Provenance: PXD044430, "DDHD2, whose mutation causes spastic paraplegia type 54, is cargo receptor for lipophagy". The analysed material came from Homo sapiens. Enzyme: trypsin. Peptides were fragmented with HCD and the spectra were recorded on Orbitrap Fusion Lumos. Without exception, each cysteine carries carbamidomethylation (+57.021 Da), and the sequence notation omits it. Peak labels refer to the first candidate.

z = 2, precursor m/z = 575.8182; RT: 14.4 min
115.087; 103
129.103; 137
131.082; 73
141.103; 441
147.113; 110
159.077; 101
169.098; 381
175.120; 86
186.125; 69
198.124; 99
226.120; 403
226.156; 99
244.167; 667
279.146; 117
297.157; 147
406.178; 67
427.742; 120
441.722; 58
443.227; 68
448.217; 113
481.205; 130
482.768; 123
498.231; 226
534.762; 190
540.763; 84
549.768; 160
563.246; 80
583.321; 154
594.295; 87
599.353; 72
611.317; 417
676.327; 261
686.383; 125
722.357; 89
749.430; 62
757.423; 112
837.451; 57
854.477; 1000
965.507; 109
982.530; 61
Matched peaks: 147.113 y1 +K, 244.167 y2 +P, 599.353 y6, 686.383 y7 +S, 757.423 y8 +A, 854.477 y9 +P, 427.742 y9^2+, 982.530 y10 +Q, 169.098 b2 +AP, 297.157 b3 +Q, 129.103 y1-H2O, 226.156 y2-H2O, 837.451 y9-NH3, 965.507 y10-NH3, 482.768 y10-H2O^2+, 279.146 b3-H2O, 448.217 b5-NH3, 141.103 a2, 131.082 AS-CO internal, 159.077 AS internal, 198.124 PQ-CO internal, 226.120 PQ internal, 498.231 PASGAN internal
Top candidate: APQPASGANIPK (very strong)
Mods: none
Calculated mass: 1149.6142 Da
Mass error: +6.6 ppm
Intensity explained: 69%
Bonds covered: 7 of 11
Protein match: Triacylglycerol hydrolase DDHD2 (DDHD2, O94830)
Location: 454-465
Taxon: Homo sapiens
Precursor neutral mass: 1149.622 Da
Residues whose order the peaks leave open: A1-P2, G7-I10